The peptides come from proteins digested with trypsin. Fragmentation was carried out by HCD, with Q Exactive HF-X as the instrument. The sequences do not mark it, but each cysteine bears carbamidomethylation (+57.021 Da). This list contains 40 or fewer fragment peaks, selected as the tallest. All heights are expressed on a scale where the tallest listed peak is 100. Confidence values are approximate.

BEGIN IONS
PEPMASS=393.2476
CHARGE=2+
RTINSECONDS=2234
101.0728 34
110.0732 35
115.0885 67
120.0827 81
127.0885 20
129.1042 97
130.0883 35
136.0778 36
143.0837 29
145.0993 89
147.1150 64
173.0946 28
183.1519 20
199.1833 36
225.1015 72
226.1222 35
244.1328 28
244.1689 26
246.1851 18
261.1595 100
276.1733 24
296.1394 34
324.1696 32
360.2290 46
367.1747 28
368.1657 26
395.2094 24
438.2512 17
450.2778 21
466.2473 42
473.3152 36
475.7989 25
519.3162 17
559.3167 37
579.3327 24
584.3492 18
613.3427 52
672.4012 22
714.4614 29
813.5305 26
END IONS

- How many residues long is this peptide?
  It has 7 residues.

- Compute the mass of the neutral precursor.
  784.481 Da; that is (m/z − 1.00728) times 2.

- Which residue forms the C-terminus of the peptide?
  Lysine, K.

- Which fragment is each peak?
  147.1150 [y1 +K], 244.1689 [y2 +P], 559.3167 [y5 +IN(deam)S], 672.4012 [y6 +L], 130.0883 [y1-NH3], 438.2512 [b4-NH3], 199.1833 [a2]

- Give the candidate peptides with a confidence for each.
  1. ILIN(deam)SPK: 0.90
2. ILPDVTK: 0.05